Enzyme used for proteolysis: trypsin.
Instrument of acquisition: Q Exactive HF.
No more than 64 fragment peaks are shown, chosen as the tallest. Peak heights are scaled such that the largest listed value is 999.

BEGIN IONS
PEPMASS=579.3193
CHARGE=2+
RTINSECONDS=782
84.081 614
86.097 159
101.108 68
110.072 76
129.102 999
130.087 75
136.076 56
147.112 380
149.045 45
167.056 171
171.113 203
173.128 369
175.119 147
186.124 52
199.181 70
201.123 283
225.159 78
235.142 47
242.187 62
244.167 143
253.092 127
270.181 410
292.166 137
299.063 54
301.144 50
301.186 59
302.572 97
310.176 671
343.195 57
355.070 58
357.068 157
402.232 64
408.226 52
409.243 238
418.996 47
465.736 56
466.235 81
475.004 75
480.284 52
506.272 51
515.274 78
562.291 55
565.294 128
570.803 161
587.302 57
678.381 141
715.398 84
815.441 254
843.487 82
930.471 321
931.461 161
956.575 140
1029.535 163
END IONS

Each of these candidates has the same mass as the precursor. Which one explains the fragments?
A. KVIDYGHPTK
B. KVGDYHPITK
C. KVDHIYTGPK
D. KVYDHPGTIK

C - KVDHIYTGPK. Counting the matched b and y ions gives 7 for A, 6 for B, 14 for C and 6 for D.

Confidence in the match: 0.99
Fragment annotation:
| m/z | ion |
|---|---|
| 147.112 | y1 +K |
| 244.167 | y2 +P |
| 301.186 | y3 +G |
| 402.232 | y4 +T |
| 565.294 | y5 +Y |
| 678.381 | y6 +I |
| 815.441 | y7 +H |
| 408.226 | y7(2+) |
| 930.471 | y8 +D |
| 465.736 | y8(2+) |
| 1029.535 | y9 +V |
| 515.274 | y9(2+) |
| 343.195 | b3 +KVD |
| 506.272 | b9(2+) |
| 129.102 | y1-18 |
| 130.087 | y1-17 |
| 101.108 | a1 |
| 570.803 | precursor-17(2+) |
| 84.081 | imm K-17 |
| 86.097 | imm L/I |
| 110.072 | imm H |
| 136.076 | imm Y |